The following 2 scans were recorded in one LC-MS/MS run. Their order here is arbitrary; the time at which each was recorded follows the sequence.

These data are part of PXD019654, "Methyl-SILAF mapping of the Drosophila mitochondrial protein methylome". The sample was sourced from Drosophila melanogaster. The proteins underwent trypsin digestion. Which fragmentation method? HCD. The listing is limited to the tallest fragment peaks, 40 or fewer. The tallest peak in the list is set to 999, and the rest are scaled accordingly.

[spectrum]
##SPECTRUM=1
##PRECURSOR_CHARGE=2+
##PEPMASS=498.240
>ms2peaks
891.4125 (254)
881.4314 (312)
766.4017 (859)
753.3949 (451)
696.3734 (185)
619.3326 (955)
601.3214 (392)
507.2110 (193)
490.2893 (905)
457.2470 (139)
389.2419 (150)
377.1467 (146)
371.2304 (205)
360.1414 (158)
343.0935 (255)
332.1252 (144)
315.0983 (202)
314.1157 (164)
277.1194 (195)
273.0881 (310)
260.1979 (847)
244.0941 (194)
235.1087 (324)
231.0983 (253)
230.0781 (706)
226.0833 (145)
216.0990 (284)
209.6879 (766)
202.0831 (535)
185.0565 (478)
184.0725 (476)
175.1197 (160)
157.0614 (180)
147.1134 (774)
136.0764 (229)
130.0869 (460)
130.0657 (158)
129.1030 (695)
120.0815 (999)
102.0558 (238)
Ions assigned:
  102.0558 imm. E
  120.0815 imm. F
  129.1030 y1-H2O
  130.0869 y1-NH3
  147.1134 y1
  202.0831 a2
  230.0781 b2
  231.0983 internal ET
  260.1979 y2
  277.1194 internal FE
  360.1414 internal ETE
  371.2304 y3-H2O
  377.1467 b3
  389.2419 y3
  490.2893 y4
  507.2110 internal FETE
  601.3214 y5-H2O
  619.3326 y5
  766.4017 y6
  881.4314 y7
Proposed peptide: NDFETEIK
How sure: 99%
Eluted at 72.9 min

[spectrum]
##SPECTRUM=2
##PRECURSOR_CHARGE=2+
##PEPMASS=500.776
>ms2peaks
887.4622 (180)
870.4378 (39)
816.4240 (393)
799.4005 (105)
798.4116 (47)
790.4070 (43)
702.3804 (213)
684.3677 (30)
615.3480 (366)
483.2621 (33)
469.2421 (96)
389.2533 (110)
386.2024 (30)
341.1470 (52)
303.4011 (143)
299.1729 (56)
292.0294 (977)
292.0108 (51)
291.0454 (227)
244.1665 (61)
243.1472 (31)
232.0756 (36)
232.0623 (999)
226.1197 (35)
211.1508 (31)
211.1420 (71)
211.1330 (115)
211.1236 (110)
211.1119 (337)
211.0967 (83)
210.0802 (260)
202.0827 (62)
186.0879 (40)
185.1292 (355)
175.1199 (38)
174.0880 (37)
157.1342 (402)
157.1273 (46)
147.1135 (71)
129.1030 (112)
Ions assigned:
  129.1030 y1-H2O
  147.1135 y1
  157.1342 a2
  185.1292 b2
  299.1729 b3
  341.1470 internal PEN
  386.2024 b4
  389.2533 y3
  469.2421 internal PENK
  483.2621 b5
  615.3480 y5
  684.3677 y6-H2O
  702.3804 y6
  798.4116 y7-H2O
  799.4005 y7-NH3
  816.4240 y7
  870.4378 y8-NH3
  887.4622 y8
Proposed peptide: LANSPENKK
How sure: 99%
Eluted at 31.2 min